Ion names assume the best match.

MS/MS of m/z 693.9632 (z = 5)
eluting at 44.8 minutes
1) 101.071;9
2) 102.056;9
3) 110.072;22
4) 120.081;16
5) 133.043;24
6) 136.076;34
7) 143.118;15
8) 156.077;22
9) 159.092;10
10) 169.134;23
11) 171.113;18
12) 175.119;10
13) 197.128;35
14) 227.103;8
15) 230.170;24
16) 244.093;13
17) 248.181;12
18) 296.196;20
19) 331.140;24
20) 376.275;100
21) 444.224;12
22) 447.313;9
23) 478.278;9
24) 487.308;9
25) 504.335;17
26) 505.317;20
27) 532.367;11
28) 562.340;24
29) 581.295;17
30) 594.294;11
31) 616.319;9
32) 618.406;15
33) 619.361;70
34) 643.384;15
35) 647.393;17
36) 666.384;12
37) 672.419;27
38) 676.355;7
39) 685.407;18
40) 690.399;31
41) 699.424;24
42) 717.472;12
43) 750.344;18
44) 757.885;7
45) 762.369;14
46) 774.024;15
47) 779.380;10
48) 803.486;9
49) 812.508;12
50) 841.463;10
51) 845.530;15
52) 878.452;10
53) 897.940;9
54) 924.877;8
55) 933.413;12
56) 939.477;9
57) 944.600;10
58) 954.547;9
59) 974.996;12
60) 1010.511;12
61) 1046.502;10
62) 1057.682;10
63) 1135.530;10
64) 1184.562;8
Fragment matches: 376.275 [y1]; 505.317 [y2]; 562.340 [y3]; 619.361 [y4]; 690.399 [y5]; 803.486 [y6]; 939.477 [b15²⁺]; 974.996 [b16²⁺]; 1184.562 [b19²⁺]; 487.308 [y2-H2O]; 244.093 [GGE internal]; 296.196 [VPV internal]; 102.056 [immonium E]; 110.072 [immonium H]; 120.081 [immonium F]; 133.043 [immonium C(cam)]; 136.076 [immonium Y]; 230.170 [whole tag]
Match: (tmt)-VAYTGDIESFHTVVEAC(cam)C(cam)VPVVIAGGEK(tmt) (90%)
Chemical formula: C148[13C]8H247N35[15N]2O47S2; Bonds covered: 9 of 27; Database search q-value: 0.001; Taxon: Oceanidesulfovibrio marinus; Measured neutral mass: 3464.780 Da

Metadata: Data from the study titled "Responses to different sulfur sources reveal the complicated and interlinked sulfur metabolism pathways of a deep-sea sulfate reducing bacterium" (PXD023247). The sample under study is from Oceanidesulfovibrio marinus. Sample conditions: run type: fraction series; strain: CS1; material: cells. Proteins were subjected to digestion with trypsin. Mass spectrometer Q Exactive Plus, fragmentation HCD.